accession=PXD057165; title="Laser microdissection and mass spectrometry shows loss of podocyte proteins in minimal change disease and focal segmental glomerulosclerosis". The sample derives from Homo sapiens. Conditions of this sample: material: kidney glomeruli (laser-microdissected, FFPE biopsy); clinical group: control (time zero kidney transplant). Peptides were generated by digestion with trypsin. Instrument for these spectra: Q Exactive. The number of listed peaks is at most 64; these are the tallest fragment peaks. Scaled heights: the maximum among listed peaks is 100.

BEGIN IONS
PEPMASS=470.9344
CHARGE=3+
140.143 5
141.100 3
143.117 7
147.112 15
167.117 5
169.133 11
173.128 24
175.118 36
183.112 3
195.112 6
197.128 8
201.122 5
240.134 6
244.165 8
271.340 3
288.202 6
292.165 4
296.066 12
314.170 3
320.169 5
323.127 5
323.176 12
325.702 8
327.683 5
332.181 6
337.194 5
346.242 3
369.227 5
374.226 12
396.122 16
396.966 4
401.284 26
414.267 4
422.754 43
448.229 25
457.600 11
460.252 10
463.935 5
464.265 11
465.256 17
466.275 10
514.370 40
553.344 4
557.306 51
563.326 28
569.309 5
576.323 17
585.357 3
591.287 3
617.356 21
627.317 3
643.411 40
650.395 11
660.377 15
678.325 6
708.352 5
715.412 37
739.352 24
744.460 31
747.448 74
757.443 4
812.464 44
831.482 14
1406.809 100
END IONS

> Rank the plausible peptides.
APPPPPPPPPPPPR
Certainty: confident, 99%

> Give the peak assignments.
b6 at 557.306; y1 at 175.118; y5 at 563.326; parent-NH3+++ at 465.256; y6 at 660.377; y4 at 466.275; b5 at 460.252; y3 at 369.227; y7 at 757.443; a2 at 141.100

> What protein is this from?
Isoform 2 of Synaptopodin (SYNPO, Q8N3V7-2), residues 788 to 801.

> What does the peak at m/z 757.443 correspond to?
m/z 757.443 is y7: the last 7 residues (PPPPPPR), charge 1+.

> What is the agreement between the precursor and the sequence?
The theoretical value, m/z 470.9346, yields a relative error of -0.4 ppm.

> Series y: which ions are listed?
y1, y3, y4, y5, y6 and y7.